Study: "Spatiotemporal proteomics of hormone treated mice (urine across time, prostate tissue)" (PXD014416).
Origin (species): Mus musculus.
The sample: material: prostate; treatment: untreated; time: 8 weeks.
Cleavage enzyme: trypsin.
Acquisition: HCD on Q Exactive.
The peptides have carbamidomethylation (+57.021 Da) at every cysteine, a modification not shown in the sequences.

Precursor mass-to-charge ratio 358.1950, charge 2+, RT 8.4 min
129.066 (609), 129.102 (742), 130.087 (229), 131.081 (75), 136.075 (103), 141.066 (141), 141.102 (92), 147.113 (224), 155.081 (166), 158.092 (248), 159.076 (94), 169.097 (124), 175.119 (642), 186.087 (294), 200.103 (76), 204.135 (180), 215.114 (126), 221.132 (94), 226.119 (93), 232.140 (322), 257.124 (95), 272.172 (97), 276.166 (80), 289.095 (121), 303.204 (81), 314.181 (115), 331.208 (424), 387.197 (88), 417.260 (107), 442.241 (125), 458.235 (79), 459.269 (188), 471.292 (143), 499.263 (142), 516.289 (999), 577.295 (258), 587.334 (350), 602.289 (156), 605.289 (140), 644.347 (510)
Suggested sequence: AGAGQVGR
Chance of being right: 99%
PTMs: none
Formula: C28H50N12O10
Calculated mass: 714.3773 Da
Intensity explained: 55%
Organism: Mus musculus
Matched peaks: 129.07 = b2, 158.09 = y1-17, 175.12 = y1, 186.09 = int GQ, 200.10 = b3, 215.11 = y2-17, 232.14 = y2, 257.12 = b4, 314.18 = y3-17, 331.21 = y3, 442.24 = y4-17, 459.27 = y4, 499.26 = y5-17, 516.29 = y5, 644.35 = y7